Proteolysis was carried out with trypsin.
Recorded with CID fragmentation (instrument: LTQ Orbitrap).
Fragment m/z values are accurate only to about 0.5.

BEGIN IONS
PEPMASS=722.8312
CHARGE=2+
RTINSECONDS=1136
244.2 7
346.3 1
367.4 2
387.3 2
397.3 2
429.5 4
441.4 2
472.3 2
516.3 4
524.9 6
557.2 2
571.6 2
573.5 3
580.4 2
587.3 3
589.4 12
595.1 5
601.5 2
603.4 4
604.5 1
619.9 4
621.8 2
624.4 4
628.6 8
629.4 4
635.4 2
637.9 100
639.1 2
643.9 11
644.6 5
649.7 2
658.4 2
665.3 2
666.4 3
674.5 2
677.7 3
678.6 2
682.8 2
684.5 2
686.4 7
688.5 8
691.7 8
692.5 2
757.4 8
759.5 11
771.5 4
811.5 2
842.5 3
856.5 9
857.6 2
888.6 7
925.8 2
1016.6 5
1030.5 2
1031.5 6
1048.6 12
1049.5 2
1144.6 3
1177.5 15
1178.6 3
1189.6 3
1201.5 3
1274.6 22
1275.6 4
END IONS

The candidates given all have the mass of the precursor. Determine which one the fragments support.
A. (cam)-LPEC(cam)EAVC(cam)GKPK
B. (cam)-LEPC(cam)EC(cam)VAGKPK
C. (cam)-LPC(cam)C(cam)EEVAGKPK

It's A: (cam)-LPEC(cam)EAVC(cam)GKPK. Number of matched b and y ions: 20 for A, 16 for B and 11 for C.

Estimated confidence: probable, 90%
Fragment ions: y2 (244.2), b3 (397.3), y4 (429.5), y9++ (524.9), y5 (589.4), y11++ (637.9), b5 (686.4), y6 (688.5), b6 (757.4), y7 (759.5), b7 (856.5), b7 13C (857.6), y8 (888.6), b8 (1016.6), y9-H2O (1030.5), y9-NH3 (1031.5), y9 (1048.6), y9 13C (1049.5), y10 (1177.5), y10 13C (1178.6), b10 (1201.5), y11 (1274.6), y11 13C (1275.6)